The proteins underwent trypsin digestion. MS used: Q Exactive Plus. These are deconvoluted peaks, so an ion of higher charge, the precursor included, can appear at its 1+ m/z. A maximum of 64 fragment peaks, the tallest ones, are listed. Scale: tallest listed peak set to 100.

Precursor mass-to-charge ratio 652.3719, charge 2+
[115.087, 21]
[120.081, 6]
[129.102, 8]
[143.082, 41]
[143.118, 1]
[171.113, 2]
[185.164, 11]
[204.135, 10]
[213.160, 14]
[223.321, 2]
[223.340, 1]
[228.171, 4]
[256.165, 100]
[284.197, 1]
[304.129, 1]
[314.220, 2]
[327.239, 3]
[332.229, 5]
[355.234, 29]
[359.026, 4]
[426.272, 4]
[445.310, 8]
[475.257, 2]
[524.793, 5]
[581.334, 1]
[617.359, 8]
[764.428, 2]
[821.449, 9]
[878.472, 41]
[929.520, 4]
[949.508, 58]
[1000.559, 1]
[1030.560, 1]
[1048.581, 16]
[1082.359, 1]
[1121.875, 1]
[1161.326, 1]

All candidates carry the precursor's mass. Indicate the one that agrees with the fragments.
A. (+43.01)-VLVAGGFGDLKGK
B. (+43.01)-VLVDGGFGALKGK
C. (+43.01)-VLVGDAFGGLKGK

Candidate A.

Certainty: highly likely, 85%
Fragment ions:
115.087	a1
120.081	imm(F)
129.102	y1-H2O
143.082	b1
143.118	int. VA-CO
171.113	int. VA
185.164	int. LV-CO
204.135	y2
213.160	int. LV
228.171	a2
256.165	b2
284.197	int. LVA
314.220	y3-H2O
327.239	a3
332.229	y3
355.234	b3
426.272	b4
445.310	y4
475.257	y10 2+
524.793	y11 2+
581.334	y12 2+
617.359	y6
764.428	y7
821.449	y8
878.472	y9
949.508	y10
1030.560	y11-H2O
1048.581	y11